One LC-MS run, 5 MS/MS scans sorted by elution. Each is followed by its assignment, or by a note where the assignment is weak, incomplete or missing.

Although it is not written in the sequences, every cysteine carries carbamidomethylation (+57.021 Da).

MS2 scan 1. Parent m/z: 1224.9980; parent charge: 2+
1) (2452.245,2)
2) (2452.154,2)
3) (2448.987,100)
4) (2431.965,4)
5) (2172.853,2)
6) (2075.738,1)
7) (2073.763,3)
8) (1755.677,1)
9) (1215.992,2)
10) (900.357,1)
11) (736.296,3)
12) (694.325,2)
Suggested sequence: YIVGTCPNCGNENAYGDQCEK
ID confidence: weak
Annotated peaks:
2448.987,prec
2073.763,y(18)
736.296,y(6)
694.325,b(6)
1215.992,prec-H2O^2
2172.853,y(19)
1755.677,y(15)

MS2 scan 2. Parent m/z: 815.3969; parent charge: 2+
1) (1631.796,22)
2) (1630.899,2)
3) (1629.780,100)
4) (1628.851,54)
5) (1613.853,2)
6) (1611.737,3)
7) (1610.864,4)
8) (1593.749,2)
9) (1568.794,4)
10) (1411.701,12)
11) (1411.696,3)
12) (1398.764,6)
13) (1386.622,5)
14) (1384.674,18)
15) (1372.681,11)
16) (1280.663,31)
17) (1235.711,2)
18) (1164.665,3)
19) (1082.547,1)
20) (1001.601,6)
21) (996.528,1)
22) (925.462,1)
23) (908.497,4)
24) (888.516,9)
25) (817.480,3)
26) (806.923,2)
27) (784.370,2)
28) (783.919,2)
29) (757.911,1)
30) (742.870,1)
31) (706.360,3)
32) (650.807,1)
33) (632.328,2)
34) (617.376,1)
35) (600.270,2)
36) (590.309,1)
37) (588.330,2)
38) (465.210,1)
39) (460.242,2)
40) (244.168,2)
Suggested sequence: SMMPTSSPTRYFPK
ID confidence: strong
Theoretical neutral mass: 1628.7691 Da
Annotated peaks:
1629.780,prec
1280.663,y(11)
1411.701,y(12)
1386.622,b(12)
908.497,y(7)
706.360,y(12)^2
632.328,y(11)-NH3^2
244.168,y(2)
1082.547,y(9)

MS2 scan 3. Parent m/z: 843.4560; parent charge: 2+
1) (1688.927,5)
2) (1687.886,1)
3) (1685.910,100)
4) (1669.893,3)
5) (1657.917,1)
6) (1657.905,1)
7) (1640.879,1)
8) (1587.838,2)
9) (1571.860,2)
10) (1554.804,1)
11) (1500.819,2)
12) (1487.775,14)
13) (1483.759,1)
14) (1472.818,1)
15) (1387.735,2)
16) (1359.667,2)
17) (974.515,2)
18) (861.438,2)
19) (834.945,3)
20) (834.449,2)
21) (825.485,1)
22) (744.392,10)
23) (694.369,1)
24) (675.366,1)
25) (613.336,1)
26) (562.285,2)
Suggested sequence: VVKGNDVIDAIANTEK
ID confidence: strong
Theoretical neutral mass: 1684.8996 Da
Annotated peaks:
1685.910,prec
1487.775,y(14)
744.392,y(14)^2
834.945,prec-NH3^2
1359.667,y(13)
562.285,y(5)
974.515,y(9)
834.449,prec-H2O^2
861.438,y(8)
613.336,b(6)
675.366,y(6)
825.485,b(8)

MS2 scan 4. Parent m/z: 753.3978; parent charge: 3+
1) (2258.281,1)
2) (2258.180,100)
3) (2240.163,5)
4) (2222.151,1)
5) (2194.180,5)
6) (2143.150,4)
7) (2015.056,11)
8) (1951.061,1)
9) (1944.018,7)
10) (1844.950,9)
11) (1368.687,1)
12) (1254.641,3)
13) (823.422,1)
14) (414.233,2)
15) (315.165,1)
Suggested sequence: DKAVSIYLNPTKDAM[+15.9949]TIFSK
ID confidence: strong
Theoretical neutral mass: 2257.1664 Da
Annotated peaks:
2258.180,prec
2015.056,y(18)
1844.950,y(16)
1944.018,y(17)
2143.150,y(19)
1254.641,y(11)
414.233,b(4)
1951.061,y(18)-CH4SO
1368.687,y(12)
315.165,b(3)
823.422,b(15)-H2O^2

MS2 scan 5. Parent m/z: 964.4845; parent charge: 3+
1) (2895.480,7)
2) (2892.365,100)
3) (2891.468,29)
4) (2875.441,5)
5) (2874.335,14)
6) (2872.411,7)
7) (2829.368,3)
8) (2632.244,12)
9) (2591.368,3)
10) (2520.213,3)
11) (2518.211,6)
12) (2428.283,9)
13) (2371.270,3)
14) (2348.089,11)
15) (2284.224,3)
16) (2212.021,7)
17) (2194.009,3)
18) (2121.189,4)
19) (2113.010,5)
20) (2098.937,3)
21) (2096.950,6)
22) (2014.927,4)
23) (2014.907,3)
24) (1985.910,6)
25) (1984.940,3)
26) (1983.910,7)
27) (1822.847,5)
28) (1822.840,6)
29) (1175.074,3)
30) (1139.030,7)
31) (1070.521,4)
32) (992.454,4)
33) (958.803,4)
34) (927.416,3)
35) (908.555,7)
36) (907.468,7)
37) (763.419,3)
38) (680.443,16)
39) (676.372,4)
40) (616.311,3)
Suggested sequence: GNEYGSYSISHPSLYTNIDLPPVVIR
ID confidence: strong
Theoretical neutral mass: 2890.4501 Da
Annotated peaks:
2891.468,prec
680.443,y(6)
2428.283,y(22)
2212.021,b(20)
908.555,y(8)
1983.910,b(18)
958.803,prec-NH3^3
2121.189,y(19)
992.454,b(18)^2
2284.224,y(20)
2371.270,y(21)
2194.009,b(20)-H2O
2591.368,y(23)
2098.937,b(19)
927.416,b(17)-NH3^2
Likely also present: M[+15.9949]LNGLAYVSYHTNDNLYGSSPYGALR (3+), giving b(6) 616.311, y(9) 907.468, y(10) 1070.521, b(16) 1822.847, b(17) 1985.910, y(18) 2014.927, y(21) 2348.089, y(23) 2518.211, y(24) 2632.244

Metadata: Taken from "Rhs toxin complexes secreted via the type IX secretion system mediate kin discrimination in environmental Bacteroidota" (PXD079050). The specimen is from Chryseobacterium nematophagum. The sample: material: culture supernatant (secreted proteins); genotype: wild type; time: overnight culture; extract: TCA precipitation. The digest was prepared with trypsin. The spectra were recorded on timsTOF HT.